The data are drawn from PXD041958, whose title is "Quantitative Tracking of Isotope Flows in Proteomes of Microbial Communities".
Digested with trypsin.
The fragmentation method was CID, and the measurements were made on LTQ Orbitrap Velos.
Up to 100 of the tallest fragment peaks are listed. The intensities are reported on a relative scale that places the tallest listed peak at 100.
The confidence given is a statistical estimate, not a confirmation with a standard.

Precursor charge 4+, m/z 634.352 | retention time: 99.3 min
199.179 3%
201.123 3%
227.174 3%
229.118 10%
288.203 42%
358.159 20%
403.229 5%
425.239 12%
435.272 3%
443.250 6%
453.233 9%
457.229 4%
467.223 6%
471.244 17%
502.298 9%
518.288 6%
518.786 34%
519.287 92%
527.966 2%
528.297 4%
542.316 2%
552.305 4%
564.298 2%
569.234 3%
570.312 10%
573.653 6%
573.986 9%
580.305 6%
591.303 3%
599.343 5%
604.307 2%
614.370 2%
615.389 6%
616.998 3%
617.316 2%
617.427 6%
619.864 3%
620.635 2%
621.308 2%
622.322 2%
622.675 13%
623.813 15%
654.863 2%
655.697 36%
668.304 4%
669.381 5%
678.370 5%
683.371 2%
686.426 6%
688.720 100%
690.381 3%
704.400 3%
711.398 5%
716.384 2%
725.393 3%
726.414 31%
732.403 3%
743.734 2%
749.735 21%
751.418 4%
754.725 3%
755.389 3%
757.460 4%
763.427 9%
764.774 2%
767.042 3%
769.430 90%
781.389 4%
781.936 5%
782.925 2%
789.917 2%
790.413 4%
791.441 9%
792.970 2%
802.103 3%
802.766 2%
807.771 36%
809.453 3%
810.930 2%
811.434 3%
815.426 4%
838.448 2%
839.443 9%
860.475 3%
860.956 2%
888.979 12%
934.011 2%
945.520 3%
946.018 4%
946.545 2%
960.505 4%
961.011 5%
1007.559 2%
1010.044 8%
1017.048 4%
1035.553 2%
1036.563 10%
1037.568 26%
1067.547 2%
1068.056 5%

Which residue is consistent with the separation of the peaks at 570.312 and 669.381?
The two peaks differ by 99.069; this matches valine (V), residue mass 99.068.

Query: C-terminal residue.
Arginine, R.

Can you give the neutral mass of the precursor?
With 1.00728 as the proton mass, (m/z − 1.00728) × 4 = 2533.379 Da.

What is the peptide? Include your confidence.
- IDEIVVFHPLDEKQ(deam)LAAIVDIR [probable]

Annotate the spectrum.
688.720,y(18) 3+
769.430,y(20) 3+
288.203,y(2)
655.697,y(17) 3+
807.771,y(21) 3+
726.414,y(19) 3+
749.735,b(20) 3+
358.159,b(3)
471.244,b(4)
622.675,y(16) 3+
229.118,b(2)
570.312,b(5)
791.441,y(14) 2+
502.298,y(4)
573.986,y(15) 3+ 13C
453.233,b(4)-H2O
573.653,y(15) 3+
686.426,y(6)
443.250,a(4)
669.381,b(6)
711.398,b(19) 3+
961.011,b(17) 2+ 13C
403.229,y(3)
678.370,b(18) 3+
457.229,internal DEIV
528.297,y(14) 3+ 13C
552.305,b(5)-H2O
960.505,b(17) 2+
1017.048,b(18) 2+
757.460,y(7)
201.123,a(2)
619.864,y(11)-H2O 2+
616.998,b(16) 3+
527.966,y(14) 3+
782.925,y(14)-NH3 2+
542.316,a(5)

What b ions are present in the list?
b2, b3, b4, b5, b6, b16, b17, b18, b19 and b20.

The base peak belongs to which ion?
m/z 688.720 is due to y(18) 3+, that is, the last 18 residues (VVFHPLDEKQLAAIVDIR), charge 3+.

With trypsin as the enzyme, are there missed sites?
Missed cleavages: 1; C-terminal to K13.